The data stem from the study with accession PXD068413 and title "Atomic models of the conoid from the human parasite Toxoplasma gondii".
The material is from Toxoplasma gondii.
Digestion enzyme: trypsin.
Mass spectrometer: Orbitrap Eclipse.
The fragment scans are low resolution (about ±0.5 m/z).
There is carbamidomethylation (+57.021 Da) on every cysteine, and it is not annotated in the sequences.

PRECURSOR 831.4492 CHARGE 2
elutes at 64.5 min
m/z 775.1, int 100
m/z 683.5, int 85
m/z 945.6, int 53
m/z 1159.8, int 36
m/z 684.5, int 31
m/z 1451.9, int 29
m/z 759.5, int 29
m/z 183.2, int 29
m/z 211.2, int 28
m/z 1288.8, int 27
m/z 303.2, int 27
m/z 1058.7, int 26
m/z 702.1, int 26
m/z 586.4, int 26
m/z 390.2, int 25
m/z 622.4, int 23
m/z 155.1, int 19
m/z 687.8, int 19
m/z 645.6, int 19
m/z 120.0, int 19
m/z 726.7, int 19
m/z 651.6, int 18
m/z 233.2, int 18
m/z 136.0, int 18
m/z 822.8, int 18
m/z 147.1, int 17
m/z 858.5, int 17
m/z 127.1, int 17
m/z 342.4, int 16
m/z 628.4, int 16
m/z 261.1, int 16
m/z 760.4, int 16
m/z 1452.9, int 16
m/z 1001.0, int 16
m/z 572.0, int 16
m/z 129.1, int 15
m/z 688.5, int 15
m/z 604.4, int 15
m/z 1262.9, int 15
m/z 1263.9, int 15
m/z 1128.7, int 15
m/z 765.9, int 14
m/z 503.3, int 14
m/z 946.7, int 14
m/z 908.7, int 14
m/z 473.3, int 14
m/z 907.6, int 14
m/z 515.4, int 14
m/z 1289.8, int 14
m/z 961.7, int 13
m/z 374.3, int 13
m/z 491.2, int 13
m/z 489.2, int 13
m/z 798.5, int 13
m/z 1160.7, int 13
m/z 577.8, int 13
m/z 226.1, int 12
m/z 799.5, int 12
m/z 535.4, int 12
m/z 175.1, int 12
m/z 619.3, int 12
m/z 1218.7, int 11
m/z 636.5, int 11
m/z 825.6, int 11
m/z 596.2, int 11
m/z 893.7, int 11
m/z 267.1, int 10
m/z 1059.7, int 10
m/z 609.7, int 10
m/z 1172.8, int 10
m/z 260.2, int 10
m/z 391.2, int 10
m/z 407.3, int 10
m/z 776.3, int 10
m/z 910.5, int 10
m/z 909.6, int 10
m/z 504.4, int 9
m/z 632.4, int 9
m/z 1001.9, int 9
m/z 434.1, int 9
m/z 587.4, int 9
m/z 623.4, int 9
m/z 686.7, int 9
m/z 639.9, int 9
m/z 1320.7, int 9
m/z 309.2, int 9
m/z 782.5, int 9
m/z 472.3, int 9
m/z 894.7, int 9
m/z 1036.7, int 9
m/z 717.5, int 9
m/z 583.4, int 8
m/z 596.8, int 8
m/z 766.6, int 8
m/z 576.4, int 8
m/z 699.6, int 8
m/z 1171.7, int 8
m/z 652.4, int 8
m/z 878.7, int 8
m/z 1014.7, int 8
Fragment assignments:
y_1: 147.1
y_2: 260.2
y_3: 407.3
y_4: 535.4
y_5: 622.4
y_6: 759.5
y_7: 858.5
y_8: 945.6
y_9: 1058.7
y_10: 1159.8
y_11: 1288.8
y_12: 1451.9
y_12^2+: 726.7
y_13^2+: 775.1
b_2: 211.2
b_3: 374.3
b_4: 503.3
b_5: 604.4
b_6: 717.5
b_5-H2O: 586.4
a_2: 183.2
a_5: 576.4
parent-H2O^2+: 822.8
b_5-H2O isotope: 587.4
y_5 isotope: 623.4
y_6 isotope: 760.4
y_8 isotope: 946.7
y_9 isotope: 1059.7
y_10 isotope: 1160.7
y_11 isotope: 1289.8
y_12 isotope: 1452.9
Best hit: LPYETISVHSQFLK - 0.99
Mods: none | Calculated monoisotopic mass: 1660.8825 Da | Intensity explained: 41% | Bonds covered: 13 of 13 | Protein: Uncharacterized protein (TGME49_314080, A0A125YNQ9) | Position in protein: 163-176 | Species: Toxoplasma gondii | Measured neutral mass: 1660.884 Da